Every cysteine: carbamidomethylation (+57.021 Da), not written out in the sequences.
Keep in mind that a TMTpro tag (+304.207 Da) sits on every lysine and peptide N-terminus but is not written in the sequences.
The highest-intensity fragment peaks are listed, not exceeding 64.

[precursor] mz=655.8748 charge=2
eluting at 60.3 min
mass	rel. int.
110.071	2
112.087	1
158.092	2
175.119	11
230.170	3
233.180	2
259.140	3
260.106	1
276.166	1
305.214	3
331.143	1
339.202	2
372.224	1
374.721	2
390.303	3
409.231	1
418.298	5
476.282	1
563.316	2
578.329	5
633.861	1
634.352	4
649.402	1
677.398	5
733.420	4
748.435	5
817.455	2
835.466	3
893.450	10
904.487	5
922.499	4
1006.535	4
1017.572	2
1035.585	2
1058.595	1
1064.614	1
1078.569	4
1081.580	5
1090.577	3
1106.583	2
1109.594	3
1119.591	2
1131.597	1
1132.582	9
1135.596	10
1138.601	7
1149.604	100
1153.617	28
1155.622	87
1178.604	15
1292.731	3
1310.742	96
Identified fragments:
| m/z | ion |
|---|---|
| 112.087 | R-NH3 immonium |
| 158.092 | y_1-NH3 |
| 175.119 | y_1 |
| 259.140 | y_2-NH3 |
| 276.166 | y_2 |
| 305.214 | tag ion |
| 372.224 | y_3-NH3 |
| 390.303 | a_1 |
| 418.298 | b_1 |
| 476.282 | y_4 |
| 563.316 | y_5 |
| 578.329 | b_2 |
| 634.352 | y_6 |
| 649.402 | a_3 |
| 677.398 | b_3 |
| 733.420 | y_7 |
| 748.435 | b_4 |
| 817.455 | b_5-H2O |
| 835.466 | b_5 |
| 893.450 | y_8 |
| 904.487 | b_6-H2O |
| 922.499 | b_6 |
| 1017.572 | b_7-H2O |
| 1035.585 | b_7 |
| 1310.742 | prec |
Candidate peptides:
1) LCVASSLTR [secure]
Molecular formula: C49[13C]7H100N14[15N]2O17S | Calculated mass: 1309.7349 Da | Cleavages seen: 8 of 8 | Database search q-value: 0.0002 | Neutral mass: 1309.735 Da

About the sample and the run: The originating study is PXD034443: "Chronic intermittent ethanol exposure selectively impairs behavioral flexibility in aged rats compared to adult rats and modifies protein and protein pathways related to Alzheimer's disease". Taxon: Rattus norvegicus. The proteins underwent trypsin digestion. The mass spectrometer was Q Exactive HF.